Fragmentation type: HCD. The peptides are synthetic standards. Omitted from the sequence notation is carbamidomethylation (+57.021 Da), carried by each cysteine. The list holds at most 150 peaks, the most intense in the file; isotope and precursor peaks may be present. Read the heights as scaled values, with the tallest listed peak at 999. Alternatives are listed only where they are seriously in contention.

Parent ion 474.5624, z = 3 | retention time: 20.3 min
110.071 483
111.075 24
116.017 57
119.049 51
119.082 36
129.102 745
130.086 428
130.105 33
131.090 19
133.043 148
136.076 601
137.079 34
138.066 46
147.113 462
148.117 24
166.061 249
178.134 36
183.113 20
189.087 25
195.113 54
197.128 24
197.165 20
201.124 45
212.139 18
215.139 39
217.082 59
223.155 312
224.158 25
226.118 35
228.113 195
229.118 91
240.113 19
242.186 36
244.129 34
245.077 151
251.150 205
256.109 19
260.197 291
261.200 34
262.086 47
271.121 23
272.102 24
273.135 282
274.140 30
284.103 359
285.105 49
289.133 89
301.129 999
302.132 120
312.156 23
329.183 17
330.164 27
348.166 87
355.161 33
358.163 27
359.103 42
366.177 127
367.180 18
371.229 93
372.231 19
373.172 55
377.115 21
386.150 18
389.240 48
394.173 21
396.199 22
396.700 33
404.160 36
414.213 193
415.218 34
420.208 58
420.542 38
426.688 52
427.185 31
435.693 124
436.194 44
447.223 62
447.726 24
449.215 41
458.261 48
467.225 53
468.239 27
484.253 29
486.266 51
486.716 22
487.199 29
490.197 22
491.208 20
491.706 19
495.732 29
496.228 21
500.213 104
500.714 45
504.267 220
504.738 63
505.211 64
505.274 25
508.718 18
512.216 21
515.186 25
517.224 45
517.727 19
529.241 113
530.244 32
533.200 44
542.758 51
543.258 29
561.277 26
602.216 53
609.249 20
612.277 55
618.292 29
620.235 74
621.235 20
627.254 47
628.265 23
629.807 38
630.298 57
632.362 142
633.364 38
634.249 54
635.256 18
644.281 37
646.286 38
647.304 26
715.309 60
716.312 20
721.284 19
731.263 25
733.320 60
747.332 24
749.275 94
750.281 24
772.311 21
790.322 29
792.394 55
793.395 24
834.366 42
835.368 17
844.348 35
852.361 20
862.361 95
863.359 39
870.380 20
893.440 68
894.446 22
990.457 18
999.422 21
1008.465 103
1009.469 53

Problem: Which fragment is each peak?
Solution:
110.071 → imm(H)
111.075 → imm(H) isotope
129.102 → y1-H2O
130.086 → y1-NH3
130.105 → y1-H2O isotope
131.090 → y1-NH3 isotope
133.043 → imm(C(cam))
136.076 → imm(Y)
137.079 → imm(Y) isotope
147.113 → y1
148.117 → y1 isotope
189.087 → int. DT-CO
201.124 → int. ID-CO
217.082 → int. DT
223.155 → int. HI-CO
224.158 → int. HI-CO isotope
229.118 → int. ID
242.186 → y2-H2O
244.129 → int. KD
245.077 → int. DE
251.150 → int. HI
260.197 → y2
261.200 → y2 isotope
262.086 → int. TC
273.135 → a2
274.140 → a2 isotope
289.133 → int. CK
301.129 → b2
302.132 → b2 isotope
312.156 → int. IDT-H2O
330.164 → int. IDT
355.161 → int. KDE-H2O
358.163 → int. DEI
359.103 → int. DTC-H2O
366.177 → int. HID
367.180 → int. HID isotope
371.229 → y3-H2O
372.231 → y3-H2O isotope
373.172 → int. KDE
377.115 → int. DTC
389.240 → y3
396.199 → b3-H2O
396.700 → y6²⁺
404.160 → int. CKD
414.213 → b3
415.218 → b3 isotope
420.208 → y10³⁺
420.542 → y10³⁺ isotope
447.223 → y7²⁺
447.726 → y7²⁺ isotope
467.225 → int. HIDT
490.197 → int. IDTC
495.732 → y8-H2O²⁺
504.267 → y4
504.738 → y8²⁺
505.211 → int. DTCK
505.274 → y4 isotope
517.224 → b8²⁺
517.727 → b8²⁺ isotope
529.241 → b4
530.244 → b4 isotope
533.200 → int. CKDE
561.277 → y9²⁺
612.277 → b5-H2O
629.807 → y10²⁺
632.362 → y5
633.364 → y5 isotope
772.311 → b6-H2O
790.322 → b6
792.394 → y6
793.395 → y6 isotope
893.440 → y7
894.446 → y7 isotope
990.457 → y8-H2O
1008.465 → y8
1009.469 → y8 isotope

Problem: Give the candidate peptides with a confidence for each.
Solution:
1. YHIDTCKDEIK (very strong)